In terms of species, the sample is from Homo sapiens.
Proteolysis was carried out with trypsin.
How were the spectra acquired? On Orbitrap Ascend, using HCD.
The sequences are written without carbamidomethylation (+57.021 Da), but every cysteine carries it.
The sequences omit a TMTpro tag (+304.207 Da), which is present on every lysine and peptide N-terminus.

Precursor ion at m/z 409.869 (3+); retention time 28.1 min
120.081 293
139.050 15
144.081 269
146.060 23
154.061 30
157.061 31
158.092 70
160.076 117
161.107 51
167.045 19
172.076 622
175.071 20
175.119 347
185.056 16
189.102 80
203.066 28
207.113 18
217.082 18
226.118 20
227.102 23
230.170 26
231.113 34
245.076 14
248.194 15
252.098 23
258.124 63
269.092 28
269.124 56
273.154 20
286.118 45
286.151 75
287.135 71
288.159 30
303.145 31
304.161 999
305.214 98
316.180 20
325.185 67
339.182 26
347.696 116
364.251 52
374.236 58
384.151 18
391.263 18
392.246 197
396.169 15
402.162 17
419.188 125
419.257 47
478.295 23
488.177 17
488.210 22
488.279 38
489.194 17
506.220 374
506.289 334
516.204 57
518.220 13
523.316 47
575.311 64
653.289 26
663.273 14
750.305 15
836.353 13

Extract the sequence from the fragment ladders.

The neutral mass of the precursor (m/z 409.869, 3+) is 1226.585 Da.

From the C-terminus, the y series, with water plus one proton (19.018) as its origin:
y1 175.119: +156.101 = R
y2 304.161: +129.042 = E
y3 419.188: +115.027 = D
y4 506.220: +87.032 = S
y5 653.289: +147.069 = F
y? 836.353: +183.064 = a gap, left open
How far from the last y ion to MH+? 391.24 = S with the terminal +304.21

b series, N-terminal end first, starting from the mass of a proton (1.007):
b1 392.246: +391.239 = S with the terminal +304.21
b2 506.289: +114.043 = N
b3 575.311: +69.022 = S(-18.01)

This spectrum was matched to SNS(-h2o)FSDER, which has a computed mass of 1226.585 Da.

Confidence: 90%
Assignments: 120.08: imm F, 158.09: y1-NH3, 175.07: int. SD-CO, 175.12: y1, 185.06: int. SD-H2O, 203.07: int. SD, 217.08: int. DE-CO, 245.08: int. DE, 286.15: y2-H2O, 287.14: y2-NH3, 304.16: y2, 305.21: intact tag, 364.25: a1, 392.25: b1, 402.16: y3-NH3, 419.19: y3, 478.30: a2, 488.21: y4-H2O, 488.28: b2-H2O, 489.19: y4-NH3, 506.22: y4, 506.29: b2, 575.31: b3, 653.29: y5, 836.35: y7